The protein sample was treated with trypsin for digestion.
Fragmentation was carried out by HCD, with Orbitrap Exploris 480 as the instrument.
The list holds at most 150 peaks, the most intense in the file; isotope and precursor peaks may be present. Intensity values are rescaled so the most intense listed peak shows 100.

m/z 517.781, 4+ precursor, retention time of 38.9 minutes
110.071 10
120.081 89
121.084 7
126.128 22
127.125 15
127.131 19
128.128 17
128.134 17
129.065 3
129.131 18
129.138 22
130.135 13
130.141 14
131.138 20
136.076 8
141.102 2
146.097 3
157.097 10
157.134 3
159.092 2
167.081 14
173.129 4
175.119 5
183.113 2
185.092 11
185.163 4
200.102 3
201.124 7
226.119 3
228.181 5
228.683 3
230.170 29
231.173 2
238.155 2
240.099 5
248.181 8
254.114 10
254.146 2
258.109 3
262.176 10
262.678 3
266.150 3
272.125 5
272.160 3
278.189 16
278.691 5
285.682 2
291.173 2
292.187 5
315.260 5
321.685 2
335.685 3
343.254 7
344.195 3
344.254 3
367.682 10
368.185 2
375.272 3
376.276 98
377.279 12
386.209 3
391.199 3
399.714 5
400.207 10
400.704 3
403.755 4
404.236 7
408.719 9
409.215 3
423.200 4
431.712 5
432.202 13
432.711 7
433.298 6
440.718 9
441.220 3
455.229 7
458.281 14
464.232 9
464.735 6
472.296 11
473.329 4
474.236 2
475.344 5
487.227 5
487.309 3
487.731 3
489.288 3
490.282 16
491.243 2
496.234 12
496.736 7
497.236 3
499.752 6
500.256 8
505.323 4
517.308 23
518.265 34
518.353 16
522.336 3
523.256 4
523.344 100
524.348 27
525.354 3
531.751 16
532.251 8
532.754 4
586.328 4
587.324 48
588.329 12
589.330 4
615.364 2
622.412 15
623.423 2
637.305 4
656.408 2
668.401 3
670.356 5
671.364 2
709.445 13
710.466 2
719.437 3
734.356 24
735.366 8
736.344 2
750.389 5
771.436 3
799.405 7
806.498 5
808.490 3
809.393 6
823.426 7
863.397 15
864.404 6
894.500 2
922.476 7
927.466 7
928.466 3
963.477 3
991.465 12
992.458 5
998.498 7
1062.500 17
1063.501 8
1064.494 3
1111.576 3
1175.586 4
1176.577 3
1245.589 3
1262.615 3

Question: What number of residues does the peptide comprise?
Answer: The peptide is 14 residues long.

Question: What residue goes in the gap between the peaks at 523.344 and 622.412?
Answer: The gap amounts to 99.068; the matching residue is valine (V) at residue mass 99.068.

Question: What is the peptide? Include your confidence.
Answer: (tmt)-LEDM(ox)EQALSPSVFK(tmt)
Chance of being right: 0.99
Alternative assignments: none found

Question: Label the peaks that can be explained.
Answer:
523.344	y2
376.276	y1
120.081	immonium F
587.324	b3
230.170	tag ion
524.348	y2 iso1
734.356	b4
126.128	reporter
129.138	reporter
131.138	reporter
127.131	reporter
129.131	reporter
128.134	reporter
1062.500	b7
128.128	reporter
127.125	reporter
622.412	y3
863.397	b5
167.081	int. SP-H2O
130.141	reporter
130.135	reporter
709.445	y4
377.279	y1 iso1
991.465	b6
588.329	b3 iso1
185.092	int. SP
472.296	b2
254.114	int. SPS-H2O
262.176	y2²⁺
157.097	int. SP-CO
1063.501	b7 iso1
735.366	b4 iso1
343.254	b1
998.498	b7-CH4SO
121.084	immonium F iso1
201.124	int. LS
799.405	b5-CH4SO
927.466	b6-CH4SO
864.404	b5 iso1
806.498	y5
240.099	int. EQ-H2O
272.125	int. SPS
315.260	a1
173.129	int. LS-CO
403.755	y5²⁺
1175.586	b8
589.330	b3 iso2
200.102	int. QA
272.160	int. ALS
258.109	int. EQ
1111.576	b8-CH4SO
928.466	b6-CH4SO iso1
525.354	y2 iso2
344.254	b1 iso1
262.678	y2²⁺ iso1
1262.615	b9
1245.589	b9-NH3
231.173	tag ion iso1
183.113	int. LS-H2O

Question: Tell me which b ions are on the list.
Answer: b1, b2, b3, b4, b5, b6, b7, b8 and b9.

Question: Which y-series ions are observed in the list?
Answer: y1, y2, y3, y4 and y5.